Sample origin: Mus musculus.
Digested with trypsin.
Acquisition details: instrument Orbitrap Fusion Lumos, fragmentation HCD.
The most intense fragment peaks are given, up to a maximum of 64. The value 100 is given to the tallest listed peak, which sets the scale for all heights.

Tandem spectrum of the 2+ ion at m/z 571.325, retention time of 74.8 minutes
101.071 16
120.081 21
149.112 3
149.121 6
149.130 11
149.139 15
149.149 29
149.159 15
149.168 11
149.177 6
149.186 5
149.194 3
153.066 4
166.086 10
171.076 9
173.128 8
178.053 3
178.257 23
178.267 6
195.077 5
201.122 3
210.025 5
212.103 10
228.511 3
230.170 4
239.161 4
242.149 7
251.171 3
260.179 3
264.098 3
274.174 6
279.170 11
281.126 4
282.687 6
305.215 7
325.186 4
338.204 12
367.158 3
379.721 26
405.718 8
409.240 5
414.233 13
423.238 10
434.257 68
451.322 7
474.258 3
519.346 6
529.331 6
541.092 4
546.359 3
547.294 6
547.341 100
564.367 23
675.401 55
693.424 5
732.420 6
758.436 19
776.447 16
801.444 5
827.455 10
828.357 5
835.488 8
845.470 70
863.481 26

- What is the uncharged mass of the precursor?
  1140.635 Da [(m/z − 1.00728) × 2].

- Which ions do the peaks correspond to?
  y1 +F at 166.086, y2 +I at 279.170, b1 +(tmtpro)-E at 434.257, b2 +L at 547.341, b3 +Q at 675.401, b4 +T at 776.447, b5 +S at 863.481, b2-H2O at 529.331, b4-H2O at 758.436, b5-H2O at 845.470, a2 at 519.346, a5 at 835.488, internal SI-CO at 173.128, internal SI at 201.122, internal LQ at 242.149, Q immonium at 101.071, F immonium at 120.081, cleaved tag at 305.215

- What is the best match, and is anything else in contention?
  (tmtpro)-ELQTSIF
Probability: 0.99
Lower-ranked matches: none in contention

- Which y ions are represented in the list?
  y1 and y2.

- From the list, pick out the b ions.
  b1, b2, b3, b4 and b5.

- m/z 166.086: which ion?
  Identity of m/z 166.086: y1 - the last residue (F), charge 1+.

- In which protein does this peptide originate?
  ER membrane protein complex subunit 3 (Emc3, Q99KI3), residues 255 to 261.